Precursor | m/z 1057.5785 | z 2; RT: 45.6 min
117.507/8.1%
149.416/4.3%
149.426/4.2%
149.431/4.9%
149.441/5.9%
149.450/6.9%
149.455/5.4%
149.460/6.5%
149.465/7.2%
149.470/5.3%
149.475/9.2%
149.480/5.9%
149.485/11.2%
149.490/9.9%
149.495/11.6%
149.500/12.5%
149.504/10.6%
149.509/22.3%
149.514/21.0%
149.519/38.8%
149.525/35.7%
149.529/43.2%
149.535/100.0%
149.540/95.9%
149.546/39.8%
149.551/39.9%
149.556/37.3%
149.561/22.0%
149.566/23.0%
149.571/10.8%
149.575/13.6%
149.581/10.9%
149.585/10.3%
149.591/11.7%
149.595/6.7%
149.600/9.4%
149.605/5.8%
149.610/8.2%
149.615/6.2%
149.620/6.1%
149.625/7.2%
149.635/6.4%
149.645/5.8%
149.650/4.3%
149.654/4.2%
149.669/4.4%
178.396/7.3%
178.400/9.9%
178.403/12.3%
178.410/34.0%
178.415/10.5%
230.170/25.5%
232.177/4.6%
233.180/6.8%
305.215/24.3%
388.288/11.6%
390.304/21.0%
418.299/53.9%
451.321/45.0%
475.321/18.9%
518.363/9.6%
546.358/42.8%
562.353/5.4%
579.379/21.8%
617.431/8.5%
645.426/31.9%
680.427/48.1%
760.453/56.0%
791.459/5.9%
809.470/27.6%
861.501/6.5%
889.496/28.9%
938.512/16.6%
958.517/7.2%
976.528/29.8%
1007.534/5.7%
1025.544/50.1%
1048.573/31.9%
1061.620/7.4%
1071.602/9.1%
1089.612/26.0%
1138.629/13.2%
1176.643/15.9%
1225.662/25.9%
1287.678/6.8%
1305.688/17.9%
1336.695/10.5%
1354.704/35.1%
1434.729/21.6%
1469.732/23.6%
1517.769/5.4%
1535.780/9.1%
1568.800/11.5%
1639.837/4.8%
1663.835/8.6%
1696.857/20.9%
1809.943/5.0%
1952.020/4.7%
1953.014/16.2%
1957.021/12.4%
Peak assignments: 305.215: whole tag, 390.304: a1+, 418.299: b1+, 451.321: y1+, 475.321: b2+, 518.363: a3+, 546.358: b3+, 562.353: y2-NH3+, 579.379: y2+, 617.431: a4+, 645.426: b4+, 680.427: y3+, 760.453: b5+, 791.459: y4-H2O+, 809.470: y4+, 861.501: a6+, 889.496: b6+, 938.512: y5+, 958.517: b7-H2O+, 976.528: b7+, 1007.534: y6-H2O+, 1025.544: y6+, 1048.573: prec-H2O++, 1061.620: a8+, 1071.602: b8-H2O+, 1089.612: b8+, 1138.629: y7+, 1176.643: b9+, 1225.662: y8+, 1287.678: b10-H2O+, 1305.688: b10+, 1336.695: y9-H2O+, 1354.704: y9+, 1434.729: b11+, 1469.732: y10+, 1517.769: b12-H2O+, 1535.780: b12+, 1568.800: y11+, 1639.837: y12+, 1663.835: b13+, 1696.857: y13+
Proposed peptide: [TMTpro]-LGAVDESLSEETQK[TMTpro] - 99%
Modifications: a TMTpro tag on the N-terminus and a TMTpro tag on K14; Monoisotopic mass: 2113.1400 Da; Source protein: ERO1-like protein alpha (ERO1A, Q96HE7); Location: 137-150; Organism: Homo sapiens; Neutral mass: 2113.142 Da

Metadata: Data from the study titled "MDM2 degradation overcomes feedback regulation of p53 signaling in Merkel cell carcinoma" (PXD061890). Sample from Homo sapiens. Proteins were proteolysed with trypsin. Fragmentation: HCD; instrument: Orbitrap Fusion Lumos.